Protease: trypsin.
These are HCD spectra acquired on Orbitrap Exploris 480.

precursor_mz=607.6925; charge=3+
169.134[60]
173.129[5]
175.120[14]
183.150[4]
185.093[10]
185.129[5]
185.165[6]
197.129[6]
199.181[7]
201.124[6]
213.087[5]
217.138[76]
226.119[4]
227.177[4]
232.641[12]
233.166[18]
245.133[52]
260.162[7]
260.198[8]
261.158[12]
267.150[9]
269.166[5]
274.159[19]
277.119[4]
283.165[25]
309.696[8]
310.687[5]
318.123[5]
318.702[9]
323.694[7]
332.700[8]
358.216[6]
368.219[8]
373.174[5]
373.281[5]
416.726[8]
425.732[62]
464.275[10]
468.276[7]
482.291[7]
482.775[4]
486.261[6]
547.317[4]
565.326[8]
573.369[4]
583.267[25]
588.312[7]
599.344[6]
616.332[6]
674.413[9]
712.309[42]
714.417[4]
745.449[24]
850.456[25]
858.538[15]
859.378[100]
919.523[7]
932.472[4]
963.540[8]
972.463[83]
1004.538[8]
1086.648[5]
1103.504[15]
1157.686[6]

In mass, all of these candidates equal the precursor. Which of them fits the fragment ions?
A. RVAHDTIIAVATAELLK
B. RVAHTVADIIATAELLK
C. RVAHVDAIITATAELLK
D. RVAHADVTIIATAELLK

RVAHTVADIIATAELLK (B). Match counts for b and y ions: 7 for A, 17 for B, 7 for C and 11 for D.

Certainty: 0.99
Assignments:
425.732 b8++
850.456 b8+
283.165 b5++
745.449 y7+
274.159 b5-H2O++
858.538 y8+
232.641 b4++
464.275 b4+
674.413 y6+
416.726 b8-H2O++
260.198 y2+
332.700 b6++
368.219 b7++
565.326 b5+
963.540 b9+
323.694 b6-H2O++
1157.686 y11+
373.281 y3+
1086.648 y10+
373.174 internal-ATAE
547.317 b5-H2O+
573.369 y5+